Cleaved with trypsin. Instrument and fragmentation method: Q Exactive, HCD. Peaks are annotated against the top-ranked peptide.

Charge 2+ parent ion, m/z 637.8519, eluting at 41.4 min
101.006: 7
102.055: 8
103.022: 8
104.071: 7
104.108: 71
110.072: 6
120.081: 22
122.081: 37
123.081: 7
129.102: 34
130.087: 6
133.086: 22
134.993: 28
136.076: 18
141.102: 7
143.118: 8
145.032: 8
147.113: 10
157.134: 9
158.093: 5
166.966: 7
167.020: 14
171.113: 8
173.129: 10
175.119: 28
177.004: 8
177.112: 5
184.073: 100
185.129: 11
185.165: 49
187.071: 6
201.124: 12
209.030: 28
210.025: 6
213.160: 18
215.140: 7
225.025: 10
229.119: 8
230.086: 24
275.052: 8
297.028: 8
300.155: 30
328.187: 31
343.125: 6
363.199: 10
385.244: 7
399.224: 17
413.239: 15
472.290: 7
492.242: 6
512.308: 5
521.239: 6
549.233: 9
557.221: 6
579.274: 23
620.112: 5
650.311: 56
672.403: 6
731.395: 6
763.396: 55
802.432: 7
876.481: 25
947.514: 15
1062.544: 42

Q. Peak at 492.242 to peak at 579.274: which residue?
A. They sit 87.032 apart, and that matches serine (S) (residue mass 87.032).

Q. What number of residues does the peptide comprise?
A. Its length is 12 residues.

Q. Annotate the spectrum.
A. y1 at 175.119, y3 at 363.199, y4 at 492.242, y5 at 579.274, y6 at 650.311, y7 at 763.396, y8 at 876.481, y9 at 947.514, y10 at 1062.544, b2 at 213.160, b3 at 328.187, b4 at 399.224, b5 at 512.308, y1-NH3 at 158.093, a2 at 185.165, LDA internal at 300.155, LLAS internal at 385.244, LDAL internal at 413.239, imm(E) at 102.055

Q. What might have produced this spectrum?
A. VLDALLASESTR
Estimated confidence: 99%